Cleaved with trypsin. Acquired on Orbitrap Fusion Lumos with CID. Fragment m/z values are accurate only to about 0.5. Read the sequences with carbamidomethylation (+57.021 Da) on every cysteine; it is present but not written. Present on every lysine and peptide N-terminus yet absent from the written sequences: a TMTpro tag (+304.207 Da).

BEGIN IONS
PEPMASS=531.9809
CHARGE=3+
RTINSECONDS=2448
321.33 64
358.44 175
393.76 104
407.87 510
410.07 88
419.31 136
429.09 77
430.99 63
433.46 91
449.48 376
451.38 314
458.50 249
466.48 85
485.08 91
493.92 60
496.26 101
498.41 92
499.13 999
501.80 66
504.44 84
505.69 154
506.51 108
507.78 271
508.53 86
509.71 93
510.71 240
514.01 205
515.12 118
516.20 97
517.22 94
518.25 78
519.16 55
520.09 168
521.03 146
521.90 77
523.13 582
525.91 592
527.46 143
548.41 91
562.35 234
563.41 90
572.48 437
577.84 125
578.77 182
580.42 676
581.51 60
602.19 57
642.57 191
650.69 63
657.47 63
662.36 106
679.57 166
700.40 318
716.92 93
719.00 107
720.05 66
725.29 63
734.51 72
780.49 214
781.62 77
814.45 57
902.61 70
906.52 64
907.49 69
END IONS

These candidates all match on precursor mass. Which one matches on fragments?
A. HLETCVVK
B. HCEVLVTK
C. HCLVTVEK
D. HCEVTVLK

Option C: HCLVTVEK. A count of matched b and y ions gives 4 for A, 4 for B, 11 for C and 5 for D.

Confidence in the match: high
Fragment matches: b3++ (358.44), b4++ (407.87), b5-H2O++ (449.48), y1 (451.38), b5++ (458.50), b6++ (507.78), y2-H2O (562.35), y2-H2O isotope (563.41), b7++ (572.48), y2 (580.42), y2 isotope (581.51), b2 (602.19), y3 (679.57), y4 (780.49), y4 isotope (781.62), b4 (814.45)